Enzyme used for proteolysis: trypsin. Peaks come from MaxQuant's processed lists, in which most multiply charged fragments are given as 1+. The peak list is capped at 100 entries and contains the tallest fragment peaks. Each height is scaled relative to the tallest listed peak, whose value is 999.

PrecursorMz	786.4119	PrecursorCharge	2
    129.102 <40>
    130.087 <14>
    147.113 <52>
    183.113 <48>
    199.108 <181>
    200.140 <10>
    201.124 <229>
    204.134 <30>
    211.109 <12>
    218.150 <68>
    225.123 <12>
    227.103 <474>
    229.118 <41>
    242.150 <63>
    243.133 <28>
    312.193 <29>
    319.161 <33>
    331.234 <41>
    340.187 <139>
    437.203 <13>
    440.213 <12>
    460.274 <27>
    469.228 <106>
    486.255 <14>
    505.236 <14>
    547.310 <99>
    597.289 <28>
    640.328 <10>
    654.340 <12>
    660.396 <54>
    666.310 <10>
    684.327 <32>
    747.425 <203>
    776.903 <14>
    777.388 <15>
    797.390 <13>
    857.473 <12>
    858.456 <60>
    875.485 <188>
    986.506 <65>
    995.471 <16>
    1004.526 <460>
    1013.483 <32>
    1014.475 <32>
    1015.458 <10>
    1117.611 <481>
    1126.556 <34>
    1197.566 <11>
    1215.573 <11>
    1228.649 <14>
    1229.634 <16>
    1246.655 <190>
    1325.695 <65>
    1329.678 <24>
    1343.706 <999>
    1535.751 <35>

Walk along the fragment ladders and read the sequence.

For the precursor at m/z 786.4119 in charge state 2+, the neutral mass is 1570.809 Da.

The y ladder begins at 19.018 (water plus a proton) and is read from the C-terminus:
y1 147.113: +128.095 = K
y2 218.150: +71.037 = A
y3 331.234: +113.084 = L/I
y4 460.274: +129.040 = E
y5 547.310: +87.036 = S
y6 660.396: +113.086 = L/I
y7 747.425: +87.029 = S
y8 875.485: +128.060 = Q
y9 1004.526: +129.041 = E
y10 1117.611: +113.085 = L/I
y11 1246.655: +129.044 = E
y12 1343.706: +97.051 = P
Intact peptide (MH+) less the final y ion: 228.11 = perhaps D + L/I, or E + V, or M + P (order unknown)

What the steps support is <gap 228.11>PELEQSLSELAK; they leave the rest open. L stands for leucine or isoleucine, which have the same mass.

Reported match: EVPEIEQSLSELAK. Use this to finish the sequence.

- EV: calculated 228.111, observed 228.11
The whole peptide comes to 1570.809 Da, against 1570.809 measured.

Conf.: 99%
Annotated peaks: 129.102 -> y1-H2O; 130.087 -> y1-NH3; 147.113 -> y1; 199.108 -> internal-PE-CO; 200.140 -> y2-H2O; 201.124 -> a2; 211.109 -> b2-H2O; 218.150 -> y2; 225.123 -> internal-EI-H2O; 227.103 -> internal-PE; 229.118 -> b2; 243.133 -> internal-EI; 331.234 -> y3; 340.187 -> internal-PEI; 437.203 -> b4-H2O; 460.274 -> y4; 469.228 -> internal-PEIE; 547.310 -> y5; 597.289 -> internal-PEIEQ; 660.396 -> y6; 747.425 -> y7; 857.473 -> y8-H2O; 858.456 -> y8-NH3; 875.485 -> y8; 1004.526 -> y9; 1117.611 -> y10; 1228.649 -> y11-H2O; 1229.634 -> y11-NH3; 1246.655 -> y11; 1325.695 -> y12-H2O; 1343.706 -> y12